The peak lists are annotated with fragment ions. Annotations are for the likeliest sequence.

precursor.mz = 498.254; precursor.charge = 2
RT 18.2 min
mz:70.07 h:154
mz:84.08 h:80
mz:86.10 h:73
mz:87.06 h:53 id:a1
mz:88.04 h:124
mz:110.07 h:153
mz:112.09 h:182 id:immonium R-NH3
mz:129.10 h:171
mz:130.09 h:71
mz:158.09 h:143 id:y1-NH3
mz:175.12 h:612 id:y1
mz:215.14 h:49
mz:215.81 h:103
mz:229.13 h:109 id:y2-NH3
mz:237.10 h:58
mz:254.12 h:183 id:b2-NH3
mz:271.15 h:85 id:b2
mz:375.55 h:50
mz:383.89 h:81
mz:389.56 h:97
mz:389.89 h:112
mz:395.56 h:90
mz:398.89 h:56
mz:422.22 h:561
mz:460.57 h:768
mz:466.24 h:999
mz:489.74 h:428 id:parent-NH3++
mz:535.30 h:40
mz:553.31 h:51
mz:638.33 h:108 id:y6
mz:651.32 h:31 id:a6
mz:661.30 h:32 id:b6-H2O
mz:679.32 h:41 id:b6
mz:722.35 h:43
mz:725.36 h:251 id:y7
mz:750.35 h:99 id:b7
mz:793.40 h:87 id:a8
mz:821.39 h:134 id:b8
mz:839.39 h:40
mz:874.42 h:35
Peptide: NRSFSSAAR
Confidence: secure
Competing matches: -
Calculated monoisotopic mass: 994.4944 Da
Share of listed intensity explained: 39%
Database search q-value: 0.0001
Protein: Nuclear pore complex protein Nup155 (Nup155, Q99P88)
Taxon: Mus musculus
Residues the ladder does not order: N1-R2, F4-S6

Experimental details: The sample under study is from Mus musculus. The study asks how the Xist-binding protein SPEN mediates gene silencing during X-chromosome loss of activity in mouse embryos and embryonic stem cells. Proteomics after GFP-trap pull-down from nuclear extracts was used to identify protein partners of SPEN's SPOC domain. Experimental condition: material: nuclear extract; extract: GFP-trap immunoprecipitate. Digested with trypsin. Fragmentation was carried out by HCD, with Q Exactive HF-X as the instrument.